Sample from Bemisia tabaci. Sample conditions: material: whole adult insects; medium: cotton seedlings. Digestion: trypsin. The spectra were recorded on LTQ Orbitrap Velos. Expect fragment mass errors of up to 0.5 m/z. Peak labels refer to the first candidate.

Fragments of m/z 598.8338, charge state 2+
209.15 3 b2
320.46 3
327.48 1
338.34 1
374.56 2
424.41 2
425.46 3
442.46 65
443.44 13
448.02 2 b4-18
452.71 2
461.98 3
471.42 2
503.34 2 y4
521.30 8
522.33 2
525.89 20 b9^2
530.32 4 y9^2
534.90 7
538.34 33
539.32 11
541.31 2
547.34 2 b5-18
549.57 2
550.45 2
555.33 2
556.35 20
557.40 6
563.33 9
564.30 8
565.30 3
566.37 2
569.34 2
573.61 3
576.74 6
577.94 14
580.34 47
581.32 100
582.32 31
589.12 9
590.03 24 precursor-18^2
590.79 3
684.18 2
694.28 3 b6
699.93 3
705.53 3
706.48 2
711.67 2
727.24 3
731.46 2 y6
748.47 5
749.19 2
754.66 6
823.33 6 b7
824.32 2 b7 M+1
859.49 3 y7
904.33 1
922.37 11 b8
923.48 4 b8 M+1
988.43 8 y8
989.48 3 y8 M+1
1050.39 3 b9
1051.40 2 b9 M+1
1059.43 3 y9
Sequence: HAEKVEEVKK
How sure: 0.99
Alternative assignments: nothing close
Elemental formula: C52H89N15O17; Calculated monoisotopic mass: 1195.6561 Da; Share of listed intensity explained: 19%; Cleavages seen: 8 of 9; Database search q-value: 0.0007; Protein match: Serrate RNA effector molecule homolog (BEMITA_LOCUS10257, A0A9P0F6Y0); Taxon: Bemisia tabaci